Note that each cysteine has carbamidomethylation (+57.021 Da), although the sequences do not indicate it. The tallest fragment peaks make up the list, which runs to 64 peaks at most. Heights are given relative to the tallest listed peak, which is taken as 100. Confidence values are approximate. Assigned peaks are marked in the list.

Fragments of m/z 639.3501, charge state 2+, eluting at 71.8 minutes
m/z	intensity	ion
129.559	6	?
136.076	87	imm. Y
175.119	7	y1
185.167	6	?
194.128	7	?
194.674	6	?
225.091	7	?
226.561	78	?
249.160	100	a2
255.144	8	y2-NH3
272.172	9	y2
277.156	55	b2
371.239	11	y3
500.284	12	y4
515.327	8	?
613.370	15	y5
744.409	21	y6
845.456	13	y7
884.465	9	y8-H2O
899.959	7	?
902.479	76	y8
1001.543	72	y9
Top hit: YLVGTMIEVPR, 99%
Monoisotopic mass: 1276.6849 Da | Precursor mass error: +0.5 ppm | Cleavages seen: 9 of 10 | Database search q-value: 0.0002 | From protein: Pyruvate, phosphate dikinase (SAMN02745226_00613, A0A1M7S7Q3) | Residues: 744-754 | Order not shown by the fragments: Y1-L2

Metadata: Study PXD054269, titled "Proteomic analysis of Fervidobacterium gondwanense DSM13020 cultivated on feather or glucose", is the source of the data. Sample origin: Fervidobacterium gondwanense DSM 13020. Sample conditions: strain: DSM 13020; genome: CP126501. The peptides result from digestion with trypsin. These spectra were measured on Orbitrap Exploris 480.